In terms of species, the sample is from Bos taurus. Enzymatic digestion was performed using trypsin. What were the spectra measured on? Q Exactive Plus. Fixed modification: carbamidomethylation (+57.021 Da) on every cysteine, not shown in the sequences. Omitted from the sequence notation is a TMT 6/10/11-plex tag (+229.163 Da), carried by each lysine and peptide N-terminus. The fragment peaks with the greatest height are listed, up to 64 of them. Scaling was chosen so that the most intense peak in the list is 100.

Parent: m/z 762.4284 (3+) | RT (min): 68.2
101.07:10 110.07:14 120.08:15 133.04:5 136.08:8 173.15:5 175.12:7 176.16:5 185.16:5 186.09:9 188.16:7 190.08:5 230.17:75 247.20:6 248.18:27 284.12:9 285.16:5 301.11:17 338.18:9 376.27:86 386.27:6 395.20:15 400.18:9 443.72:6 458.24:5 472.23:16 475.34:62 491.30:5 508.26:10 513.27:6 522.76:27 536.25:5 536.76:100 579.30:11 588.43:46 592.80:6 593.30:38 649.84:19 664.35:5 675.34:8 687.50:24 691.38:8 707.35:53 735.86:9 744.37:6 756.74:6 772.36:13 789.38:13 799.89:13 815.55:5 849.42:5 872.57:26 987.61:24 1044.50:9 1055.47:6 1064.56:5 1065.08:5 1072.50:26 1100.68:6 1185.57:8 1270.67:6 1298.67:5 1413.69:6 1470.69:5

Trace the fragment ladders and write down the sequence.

The precursor is at m/z 762.4284, its charge is 3+, and its neutral mass is 2284.263 Da.

y ladder from the C-terminus, baseline water + proton = 19.018:
y1 376.27: +357.25 = K(+229.16)
y2 475.34: +99.07 = V
y3 588.43: +113.09 = L/I
y4 687.50: +99.07 = V
y5 815.55: +128.05 = Q
y6 872.57: +57.02 = G
y7 987.61: +115.04 = maybe D
y8 1100.68: +113.07 = L/I
Interval from the last y ion to the full peptide (MH+): 1184.59 = a gap, not read here

b ladder, starting at 1.007 for a proton, read from the N-terminus:
b1 386.27: +385.26 = R with the terminal +229.16
b3 675.34: +289.07 = maybe C(+57.02) + E; order not shown
b4 789.38: +114.04 = N
b(n) 1072.50: +283.12 = maybe P + W; order not shown
b(n) 1185.57: +113.07 = L/I
b(n) 1298.67: +113.10 = L/I
b(n) 1413.69: +115.02 = maybe D

What the steps support is R<gap 289.07>N<gap 283.12>LL<gap 115.02>GQVLVK; they leave the rest open. I and L are not distinguished.

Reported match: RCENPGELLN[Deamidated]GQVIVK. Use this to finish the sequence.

Gap 289.07 -> C[Carbamidomethyl]E (289.073)
Gap 283.12 -> PGE (283.117)
Gap 115.02 -> N[Deamidated] (115.027)
The whole peptide comes to 2284.261 Da, against 2284.263 measured.

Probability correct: 0.99
Fragment ions: 101.07 immonium Q | 133.04 immonium C(cam) | 186.09 int. GQ | 230.17 whole tag | 284.12 int. PGE | 285.16 int. GQV | 301.11 int. N[Deamidated]GQ | 338.18 b3^2+ | 376.27 y1 | 386.27 b1 | 395.20 b4^2+ | 400.18 int. N[Deamidated]GQV | 443.72 b5^2+ | 472.23 b6^2+ | 475.34 y2 | 536.76 b7^2+ | 588.43 y3 | 593.30 b8^2+ | 649.84 b9^2+ | 675.34 b3 | 687.50 y4 | 707.35 b10^2+ | 735.86 b11^2+ | 756.74 prec-17^3+ | 772.36 b4-17 | 789.38 b4 | 799.89 b12^2+ | 815.55 y5 | 849.42 b13^2+ | 872.57 y6 | 987.61 y7 | 1055.47 b7-17 | 1072.50 b7 | 1100.68 y8 | 1185.57 b8 | 1270.67 a9 | 1298.67 b9 | 1413.69 b10